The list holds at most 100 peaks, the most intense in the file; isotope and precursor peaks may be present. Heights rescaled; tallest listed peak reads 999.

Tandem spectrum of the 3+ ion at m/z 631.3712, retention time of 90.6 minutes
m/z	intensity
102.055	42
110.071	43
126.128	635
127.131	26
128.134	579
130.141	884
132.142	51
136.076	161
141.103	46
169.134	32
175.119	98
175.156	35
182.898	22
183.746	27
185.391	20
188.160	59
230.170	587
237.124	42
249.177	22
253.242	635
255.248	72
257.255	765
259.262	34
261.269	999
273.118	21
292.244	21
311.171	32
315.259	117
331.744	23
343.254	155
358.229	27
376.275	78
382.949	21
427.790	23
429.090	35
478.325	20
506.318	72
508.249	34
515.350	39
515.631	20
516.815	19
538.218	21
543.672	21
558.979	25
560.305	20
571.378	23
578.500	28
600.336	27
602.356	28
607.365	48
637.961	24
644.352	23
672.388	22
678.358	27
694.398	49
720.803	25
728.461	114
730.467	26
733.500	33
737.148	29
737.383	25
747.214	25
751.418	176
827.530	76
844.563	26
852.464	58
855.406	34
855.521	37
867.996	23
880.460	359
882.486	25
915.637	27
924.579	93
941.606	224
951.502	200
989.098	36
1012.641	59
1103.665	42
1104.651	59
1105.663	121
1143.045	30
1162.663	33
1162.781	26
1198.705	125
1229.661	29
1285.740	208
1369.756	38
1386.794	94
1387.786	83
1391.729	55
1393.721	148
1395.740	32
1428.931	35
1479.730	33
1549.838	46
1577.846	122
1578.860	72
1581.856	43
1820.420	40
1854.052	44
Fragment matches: 175.119: y1, 844.563: y5, 941.606: y6, 1012.641: y7, 1198.705: y9, 1285.740: y10, 1386.794: y11, 1549.838: y12, 343.254: b1, 506.318: b2, 607.365: b3, 694.398: b4, 751.418: b5, 880.460: b6, 951.502: b7, 515.350: y2-NH3, 728.461: y4-NH3, 827.530: y5-NH3, 924.579: y6-NH3, 1369.756: y11-NH3, 315.259: a1, 478.325: a2, 852.464: a6, 311.171: internal-PVN, 571.378: internal-NVK[+229.1629], 102.055: imm(E), 136.076: imm(Y), 230.170: tag ion, 126.128: reporter, 127.131: reporter, 128.134: reporter, 130.141: reporter, 1387.786: y11 isotope
Suggested sequence: [+229.1629]-LYTSGEAPVNVK[+229.1629]R
Chance of being right: 0.99
PTMs: a TMT 6/10/11-plex tag on the N-terminus and a TMT 6/10/11-plex tag on K12
Molecular formula: C79[13C]8H144N20[15N]2O24
Calculated mass: 1891.0933 Da
Precursor error: -0.8 ppm
Neutral mass: 1891.092 Da
Residues whose order the peaks leave open: V9-K12

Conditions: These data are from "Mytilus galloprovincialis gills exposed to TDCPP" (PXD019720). organism=Mytilus galloprovincialis. Proteins were cut into peptides with trypsin. The data come from LTQ Orbitrap Elite.